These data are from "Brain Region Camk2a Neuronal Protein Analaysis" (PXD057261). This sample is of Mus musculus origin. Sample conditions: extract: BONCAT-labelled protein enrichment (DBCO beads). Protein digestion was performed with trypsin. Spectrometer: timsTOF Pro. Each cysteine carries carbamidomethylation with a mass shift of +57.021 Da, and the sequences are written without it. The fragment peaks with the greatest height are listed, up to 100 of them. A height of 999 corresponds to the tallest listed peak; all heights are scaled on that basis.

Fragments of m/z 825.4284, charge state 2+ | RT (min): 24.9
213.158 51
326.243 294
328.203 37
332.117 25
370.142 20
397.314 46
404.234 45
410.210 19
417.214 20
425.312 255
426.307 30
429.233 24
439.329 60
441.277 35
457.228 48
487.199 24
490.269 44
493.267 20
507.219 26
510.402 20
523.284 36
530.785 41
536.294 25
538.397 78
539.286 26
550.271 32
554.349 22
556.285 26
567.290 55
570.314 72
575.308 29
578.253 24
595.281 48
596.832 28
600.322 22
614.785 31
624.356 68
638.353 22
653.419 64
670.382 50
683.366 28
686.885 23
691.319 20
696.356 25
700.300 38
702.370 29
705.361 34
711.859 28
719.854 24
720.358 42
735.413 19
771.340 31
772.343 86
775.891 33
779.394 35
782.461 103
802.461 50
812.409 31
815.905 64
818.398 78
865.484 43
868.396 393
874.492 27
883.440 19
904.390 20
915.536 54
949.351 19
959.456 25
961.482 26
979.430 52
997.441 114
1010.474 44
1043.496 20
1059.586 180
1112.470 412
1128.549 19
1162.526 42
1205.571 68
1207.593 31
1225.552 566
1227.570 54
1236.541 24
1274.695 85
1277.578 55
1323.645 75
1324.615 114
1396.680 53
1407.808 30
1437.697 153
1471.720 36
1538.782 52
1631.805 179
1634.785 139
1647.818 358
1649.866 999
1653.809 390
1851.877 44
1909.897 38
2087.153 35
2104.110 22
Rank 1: unknown
Precursor neutral mass: 1648.842 Da